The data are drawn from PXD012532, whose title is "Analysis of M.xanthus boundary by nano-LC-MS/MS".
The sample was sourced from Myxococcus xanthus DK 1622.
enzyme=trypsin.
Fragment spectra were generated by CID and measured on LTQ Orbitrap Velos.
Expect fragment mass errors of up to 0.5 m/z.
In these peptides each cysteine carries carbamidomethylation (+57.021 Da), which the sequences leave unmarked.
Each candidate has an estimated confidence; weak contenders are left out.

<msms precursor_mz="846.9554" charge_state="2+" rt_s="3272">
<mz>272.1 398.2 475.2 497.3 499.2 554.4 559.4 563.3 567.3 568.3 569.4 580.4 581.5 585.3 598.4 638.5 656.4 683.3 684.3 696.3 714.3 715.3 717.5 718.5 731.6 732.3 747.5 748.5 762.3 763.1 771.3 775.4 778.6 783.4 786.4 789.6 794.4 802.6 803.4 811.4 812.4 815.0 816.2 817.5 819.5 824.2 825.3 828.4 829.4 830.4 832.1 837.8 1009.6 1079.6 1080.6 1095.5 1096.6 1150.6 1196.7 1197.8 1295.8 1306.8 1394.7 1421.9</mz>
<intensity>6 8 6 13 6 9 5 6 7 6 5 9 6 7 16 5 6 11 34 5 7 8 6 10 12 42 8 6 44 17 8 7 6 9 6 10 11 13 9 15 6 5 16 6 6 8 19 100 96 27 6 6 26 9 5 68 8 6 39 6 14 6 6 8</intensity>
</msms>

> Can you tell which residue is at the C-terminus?
Arginine, i.e. R.

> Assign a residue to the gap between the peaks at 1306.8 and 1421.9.
Difference 115.1, in line with aspartate (D) (residue mass 115.0).

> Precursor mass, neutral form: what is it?
From (m/z − 1.00728) × 2 we get 1691.896 Da.

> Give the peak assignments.
m/z 272.1: y2
m/z 398.2: b4
m/z 497.3: b5
m/z 499.2: y4-NH3
m/z 580.4: b6-H2O
m/z 598.4: b6
m/z 684.3: y6
m/z 747.5: y14++
m/z 783.4: y7
m/z 802.6: y15-H2O++
m/z 811.4: y15++
m/z 1009.6: b10
m/z 1095.5: y10
m/z 1096.6: y10 iso1
m/z 1196.7: y11
m/z 1197.8: y11 iso1
m/z 1295.8: y12
m/z 1306.8: b13
m/z 1394.7: y13
m/z 1421.9: b14

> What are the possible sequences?
AQVVVTPTNVPAEDPR [99%]